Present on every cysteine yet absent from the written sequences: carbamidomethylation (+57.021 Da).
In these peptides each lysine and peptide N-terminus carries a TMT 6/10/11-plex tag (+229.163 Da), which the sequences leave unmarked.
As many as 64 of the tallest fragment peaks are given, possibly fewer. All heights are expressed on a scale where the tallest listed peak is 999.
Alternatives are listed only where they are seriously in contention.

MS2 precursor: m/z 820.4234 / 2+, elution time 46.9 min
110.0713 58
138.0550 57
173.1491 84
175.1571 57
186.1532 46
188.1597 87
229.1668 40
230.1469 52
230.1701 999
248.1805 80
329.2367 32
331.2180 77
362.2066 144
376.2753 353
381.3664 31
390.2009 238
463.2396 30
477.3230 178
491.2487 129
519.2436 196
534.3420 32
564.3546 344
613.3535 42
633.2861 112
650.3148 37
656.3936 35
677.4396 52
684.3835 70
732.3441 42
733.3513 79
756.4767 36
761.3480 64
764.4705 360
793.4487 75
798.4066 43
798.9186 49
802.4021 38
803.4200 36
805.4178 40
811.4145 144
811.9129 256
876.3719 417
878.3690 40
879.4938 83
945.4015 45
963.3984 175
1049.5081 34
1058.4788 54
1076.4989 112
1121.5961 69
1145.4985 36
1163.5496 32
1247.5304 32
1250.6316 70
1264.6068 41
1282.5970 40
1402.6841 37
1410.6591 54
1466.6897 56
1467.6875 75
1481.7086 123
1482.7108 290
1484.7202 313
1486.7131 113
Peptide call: CENQDSISTK
How sure: confident
Modified residues: only the fixed ones
Formula: C61[13C]8H116N16[15N]2O25S
Calculated monoisotopic mass: 1638.8289 Da
Intensity explained: 63%
Protein match: Albumin (ALB, P49822)
Location: 289-298
Species: Canis lupus
Precursor neutral mass: 1638.832 Da
Peptide ends: one end was not made by the enzyme
Peak annotations: 230.17 [whole tag], 876.37 [b5], 764.47 [y5], 376.28 [y1], 564.35 [y3], 811.91 [precursor-NH3^2+], 390.20 [b1], 519.24 [b2], 477.32 [y2], 963.40 [b6], 362.21 [a1], 811.41 [precursor-H2O^2+], 491.25 [a2], 633.29 [b3], 879.49 [y6], 733.35 [a4], 1250.63 [y9], 1121.60 [y8], 761.35 [b4], 1058.48 [b7-H2O], 677.44 [y4], 945.40 [b6-H2O], 1145.50 [b8-H2O], 1247.53 [b9-NH3]

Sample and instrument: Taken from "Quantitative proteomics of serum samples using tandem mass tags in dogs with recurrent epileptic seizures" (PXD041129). The sample derives from Canis lupus. Sample conditions: material: serum. The proteins underwent trypsin digestion. MS instrument: Q Exactive.